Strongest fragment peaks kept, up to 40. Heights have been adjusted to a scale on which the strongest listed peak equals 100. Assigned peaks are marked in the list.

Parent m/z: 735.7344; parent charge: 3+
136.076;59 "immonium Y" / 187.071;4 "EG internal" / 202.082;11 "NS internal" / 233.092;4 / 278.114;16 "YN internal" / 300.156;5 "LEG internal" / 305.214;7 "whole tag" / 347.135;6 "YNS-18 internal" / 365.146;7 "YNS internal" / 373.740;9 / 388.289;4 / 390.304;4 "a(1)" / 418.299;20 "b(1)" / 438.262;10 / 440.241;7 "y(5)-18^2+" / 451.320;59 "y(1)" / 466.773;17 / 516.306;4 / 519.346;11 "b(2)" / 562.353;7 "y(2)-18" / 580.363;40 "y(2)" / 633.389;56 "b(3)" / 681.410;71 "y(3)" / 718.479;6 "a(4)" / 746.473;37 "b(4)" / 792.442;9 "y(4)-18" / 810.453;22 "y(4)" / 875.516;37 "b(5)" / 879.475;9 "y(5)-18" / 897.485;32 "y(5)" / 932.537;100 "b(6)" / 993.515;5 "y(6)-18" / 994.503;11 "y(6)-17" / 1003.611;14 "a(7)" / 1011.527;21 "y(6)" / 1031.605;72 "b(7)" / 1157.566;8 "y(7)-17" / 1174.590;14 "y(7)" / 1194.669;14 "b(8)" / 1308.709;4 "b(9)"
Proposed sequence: [+304.2071]-LTNLEGVYNSETEK[+304.2071] - very strong, 99%
Mods: a TMTpro tag on the N-terminus and a TMTpro tag on K14
Theoretical neutral mass: 2204.1822 Da
Precursor mass error: -0.4 ppm
Share of listed intensity explained: 94%
Backbone bonds with an ion: 13 of 13
Protein: Unconventional myosin-Va (Myo5a, Q99104)
Residues: 950-963
Species: Mus musculus
Precursor neutral mass: 2204.181 Da
Residues whose order the peaks leave open: none

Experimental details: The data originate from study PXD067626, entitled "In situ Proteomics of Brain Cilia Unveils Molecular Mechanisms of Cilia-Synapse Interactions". Organism: Mus musculus. Recorded for this sample: extract: streptavidin-enriched biotinylated proteins; fraction: fraction 4. Peptides were generated by digestion with trypsin. Tandem mass spectra were obtained by HCD.